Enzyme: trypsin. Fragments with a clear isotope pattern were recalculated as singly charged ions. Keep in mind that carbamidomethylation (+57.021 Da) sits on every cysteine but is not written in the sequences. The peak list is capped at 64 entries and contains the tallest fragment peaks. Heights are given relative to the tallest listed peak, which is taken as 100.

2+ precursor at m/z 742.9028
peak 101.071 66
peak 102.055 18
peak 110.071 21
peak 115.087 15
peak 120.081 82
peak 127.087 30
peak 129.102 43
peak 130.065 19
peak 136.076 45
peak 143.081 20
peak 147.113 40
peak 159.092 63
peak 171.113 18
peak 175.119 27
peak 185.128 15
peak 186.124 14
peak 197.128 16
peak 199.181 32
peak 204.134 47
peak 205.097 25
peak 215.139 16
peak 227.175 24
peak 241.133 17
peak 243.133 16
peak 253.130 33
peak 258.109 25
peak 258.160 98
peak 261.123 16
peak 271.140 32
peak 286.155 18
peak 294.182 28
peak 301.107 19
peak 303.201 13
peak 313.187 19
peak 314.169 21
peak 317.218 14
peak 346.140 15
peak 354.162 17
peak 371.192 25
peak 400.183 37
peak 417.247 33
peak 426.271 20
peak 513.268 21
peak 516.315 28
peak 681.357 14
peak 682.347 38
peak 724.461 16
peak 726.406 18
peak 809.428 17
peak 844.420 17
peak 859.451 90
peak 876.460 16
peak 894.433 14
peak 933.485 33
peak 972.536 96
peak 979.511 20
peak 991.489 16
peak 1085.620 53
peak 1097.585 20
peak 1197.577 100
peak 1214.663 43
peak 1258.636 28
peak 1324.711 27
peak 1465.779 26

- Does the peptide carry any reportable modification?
  No, nothing to report.

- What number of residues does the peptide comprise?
  14 amino acid residues.

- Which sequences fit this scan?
    AAQELLDEVVNVGK (prob. 99%)

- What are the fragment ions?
  972.54 y9 | 859.45 y8 | 101.07 imm Q | 1085.62 y10 | 204.13 y2 | 129.10 y1-H2O | 1214.66 y11 | 147.11 y1 | 400.18 b4 | 417.25 y4 | 253.13 b3-H2O | 271.14 b3 | 516.32 y5 | 1324.71 y12-H2O | 371.19 int. QEL | 513.27 b5 | 143.08 b2 | 313.19 int. VVN | 102.06 imm E | 115.09 a2 | 186.12 y2-H2O | 303.20 y3

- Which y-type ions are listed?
  y1, y2, y3, y4, y5, y8, y9, y10 and y11.

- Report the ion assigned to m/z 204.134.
  The ion at m/z 204.134 is y2, corresponding to the last 2 residues (GK), charge 1+.

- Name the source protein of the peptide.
  BEL1-like homeodomain protein 1 (LOC104228164, A0A1U7WNJ6, Nicotiana sylvestris), residues 238 to 251 (not unique: other genes encoding it, 7).

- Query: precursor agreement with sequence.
  With a calculated m/z of 742.9014, the error comes to +1.9 ppm.